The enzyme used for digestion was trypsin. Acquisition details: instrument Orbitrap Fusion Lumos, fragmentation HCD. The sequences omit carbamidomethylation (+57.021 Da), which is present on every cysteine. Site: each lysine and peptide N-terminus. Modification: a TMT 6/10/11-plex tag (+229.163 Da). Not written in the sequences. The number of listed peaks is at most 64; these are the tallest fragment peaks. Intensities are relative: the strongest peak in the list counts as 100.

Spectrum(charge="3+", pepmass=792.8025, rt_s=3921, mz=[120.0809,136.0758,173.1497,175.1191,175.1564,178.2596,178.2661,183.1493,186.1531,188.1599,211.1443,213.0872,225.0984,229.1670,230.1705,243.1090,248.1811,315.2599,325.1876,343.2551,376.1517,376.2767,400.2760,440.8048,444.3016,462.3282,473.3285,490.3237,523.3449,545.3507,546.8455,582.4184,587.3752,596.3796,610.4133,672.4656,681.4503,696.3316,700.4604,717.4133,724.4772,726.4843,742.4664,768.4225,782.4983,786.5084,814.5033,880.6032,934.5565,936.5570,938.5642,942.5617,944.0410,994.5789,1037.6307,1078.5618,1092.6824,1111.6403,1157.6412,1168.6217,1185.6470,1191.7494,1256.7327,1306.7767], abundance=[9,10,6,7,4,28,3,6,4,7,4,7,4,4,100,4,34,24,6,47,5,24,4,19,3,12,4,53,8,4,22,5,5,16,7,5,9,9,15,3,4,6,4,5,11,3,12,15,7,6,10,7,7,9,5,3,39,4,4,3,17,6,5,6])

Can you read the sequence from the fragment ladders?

The precursor at m/z 792.8025 with charge 3+ has a neutral mass of 2375.386 Da.

y ladder from the C-terminus, baseline water + proton = 19.018:
y1 376.2767: +357.2589 = K(+229.16)
y2 523.3449: +147.0682 = F
y3 880.6032: +357.2583 = K(+229.16)
y5 1092.6824: +212.0792 = perhaps D + P (order unknown)
y6 1191.7494: +99.0670 = V
y7 1306.7767: +115.0273 = D
Step from the final y ion to the whole peptide (MH+): 1069.62 = an unassigned stretch

Reading the b ions from the N-terminus, with a proton (1.007) as the start:
b1 343.2551: +342.2478 = L/I with the terminal +229.16
b2 490.3237: +147.0686 = F
b3 587.3752: +97.0515 = P
b4 700.4604: +113.0852 = L/I
b5 814.5033: +114.0429 = N
b6 942.5617: +128.0584 = Q
b8 1185.6470: +243.0853 = perhaps D + Q, or E + N, or G + W (order unknown)

Joining the ladders at b 942.5617 and y 1306.7767: 128.06 = Q

These steps get as far as LFPLNQQDV<212.0792>KFK, leaving the gaps open. Read L as L or I.

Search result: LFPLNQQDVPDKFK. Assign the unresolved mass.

- PD: calculated 212.080, observed 212.0792
Peptide mass: 2375.382 Da (calculated).

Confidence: very strong
Marked peaks:
120.0809	imm F
183.1493	int PL-CO
211.1443	int PL
213.0872	int PD
230.1705	cleaved tag
243.1090	int NQ
315.2599	a(1)+
325.1876	int PLN
343.2551	b(1)+
376.2767	y(1)+
440.8048	y(3)++
462.3282	a(2)+
490.3237	b(2)+
523.3449	y(2)+
546.8455	y(5)++
587.3752	b(3)+
596.3796	y(6)++
672.4656	a(4)+
696.3316	int PLNQQD
700.4604	b(4)+
717.4133	int PDKF
786.5084	a(5)+
814.5033	b(5)+
880.6032	y(3)+
942.5617	b(6)+
944.0410	y(12)++
1092.6824	y(5)+
1168.6217	b(8)-NH3+
1185.6470	b(8)+
1191.7494	y(6)+
1306.7767	y(7)+